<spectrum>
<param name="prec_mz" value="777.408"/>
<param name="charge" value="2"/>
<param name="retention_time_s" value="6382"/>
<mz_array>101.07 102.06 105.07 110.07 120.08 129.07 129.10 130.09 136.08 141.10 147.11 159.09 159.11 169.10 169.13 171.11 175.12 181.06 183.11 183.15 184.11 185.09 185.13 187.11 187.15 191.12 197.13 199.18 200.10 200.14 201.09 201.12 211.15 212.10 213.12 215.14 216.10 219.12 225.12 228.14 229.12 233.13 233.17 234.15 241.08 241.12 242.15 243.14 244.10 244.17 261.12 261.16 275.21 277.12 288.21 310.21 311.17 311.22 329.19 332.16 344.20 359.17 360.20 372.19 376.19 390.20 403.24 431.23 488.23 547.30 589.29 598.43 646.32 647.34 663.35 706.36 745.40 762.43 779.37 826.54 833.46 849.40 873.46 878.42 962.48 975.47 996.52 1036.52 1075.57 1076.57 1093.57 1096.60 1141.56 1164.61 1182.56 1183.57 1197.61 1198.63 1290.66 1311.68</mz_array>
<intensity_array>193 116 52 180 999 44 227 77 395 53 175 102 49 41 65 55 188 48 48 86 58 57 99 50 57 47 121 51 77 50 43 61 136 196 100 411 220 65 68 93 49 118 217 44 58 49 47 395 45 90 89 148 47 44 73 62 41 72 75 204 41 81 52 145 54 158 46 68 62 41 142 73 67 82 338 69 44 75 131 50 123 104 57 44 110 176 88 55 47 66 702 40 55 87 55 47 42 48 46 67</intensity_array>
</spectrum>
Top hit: EIFAPYAVPVYER (very strong)
Intensity explained: 50%
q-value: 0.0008
Protein: Importin N-terminal domain-containing protein (CAALFM_C205270WA, A0A1D8PHD1)
Protein positions: 644-656
Precursor neutral mass: 1552.801 Da
Order not fixed by the main ion series: E1-I2, A7-V8, P9-E12
Labelled peaks:
  120.08 immonium F
  1093.57 y9
  215.14 a2
  243.14 b2
  136.08 immonium Y
  663.35 y5
  332.16 internal-APY
  175.12 y1
  390.20 b3
  372.19 b3-H2O
  833.46 y7
  197.13 internal-VP
  233.13 internal-PY-CO
  102.06 a1
  261.12 internal-PY
  996.52 y8
  1164.61 y10
  647.34 y11-H2O++
  225.12 b2-H2O
  431.23 internal-PYAV
  646.32 y5-NH3
  1311.68 y11
  219.12 internal-FA
  169.13 internal-VP-CO
  873.46 b8-H2O
  171.11 internal-AV
  141.10 internal-AP-CO
  191.12 internal-FA-CO
  1075.57 y9-H2O
  169.10 internal-AP
  547.30 y9++
Further peaks fit a co-eluting peptide: FLSQILSDGTLNDK (2+, m/z 775.91): y1 147.11, b2 261.16, y3 376.19, y8 849.40, y9 962.48, y12 1290.66

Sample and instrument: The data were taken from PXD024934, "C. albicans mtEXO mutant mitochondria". Species sampled: Candida albicans. Sample details: material: isolated mitochondria; extract: FASP trypsin digest. Digestion protease: trypsin. Mass spectrometer LTQ Orbitrap Elite, fragmentation HCD.